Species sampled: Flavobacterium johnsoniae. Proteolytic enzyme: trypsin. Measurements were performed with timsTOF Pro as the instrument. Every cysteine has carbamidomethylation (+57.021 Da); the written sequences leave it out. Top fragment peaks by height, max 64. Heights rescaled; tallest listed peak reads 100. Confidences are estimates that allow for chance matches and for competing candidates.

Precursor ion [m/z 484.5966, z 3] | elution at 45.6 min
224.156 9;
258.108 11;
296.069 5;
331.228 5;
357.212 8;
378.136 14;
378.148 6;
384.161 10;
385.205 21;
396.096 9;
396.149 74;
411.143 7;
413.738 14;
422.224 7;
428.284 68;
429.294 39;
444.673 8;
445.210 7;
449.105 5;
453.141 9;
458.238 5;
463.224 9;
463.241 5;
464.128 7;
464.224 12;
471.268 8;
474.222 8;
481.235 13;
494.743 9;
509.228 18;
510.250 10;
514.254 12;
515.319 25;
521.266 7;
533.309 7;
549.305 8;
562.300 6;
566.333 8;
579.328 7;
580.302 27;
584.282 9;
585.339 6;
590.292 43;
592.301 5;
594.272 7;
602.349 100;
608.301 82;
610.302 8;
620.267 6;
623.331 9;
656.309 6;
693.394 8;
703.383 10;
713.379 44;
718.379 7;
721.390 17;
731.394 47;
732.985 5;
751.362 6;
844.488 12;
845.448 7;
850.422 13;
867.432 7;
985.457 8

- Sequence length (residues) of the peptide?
  It has 13 residues.

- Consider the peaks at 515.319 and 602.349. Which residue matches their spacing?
  The residue matching the gap of 87.030 is serine (S), residue mass 87.032.

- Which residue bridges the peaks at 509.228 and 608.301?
  The spacing comes out at 99.073. That corresponds to valine (V), residue mass 99.068.

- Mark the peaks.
  * 331.228 = y3
* 428.284 = y4
* 515.319 = y5
* 602.349 = y6
* 731.394 = y7
* 844.488 = y8
* 396.149 = b3
* 509.228 = b4
* 608.301 = b5
* 721.390 = b6
* 850.422 = b7
* 713.379 = y7-18
* 413.738 = y8-18(2+)
* 378.136 = b3-18
* 590.292 = b5-18
* 703.383 = b6-18
* 481.235 = a4
* 580.302 = a5
* 693.394 = a6
* 385.205 = int SSPL

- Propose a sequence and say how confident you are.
  EEHIVLESSPLAK
Posterior probability: 99%

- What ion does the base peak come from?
  Ion y6 is the peak at m/z 602.349: the last 6 residues (SSPLAK), charge 1+.

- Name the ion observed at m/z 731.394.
  The peak at m/z 731.394 is y7: the last 7 residues (ESSPLAK), charge 1+.

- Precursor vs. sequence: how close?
  A theoretical m/z of 484.5962 puts the error at +0.8 ppm.

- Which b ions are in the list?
  b3, b4, b5, b6 and b7.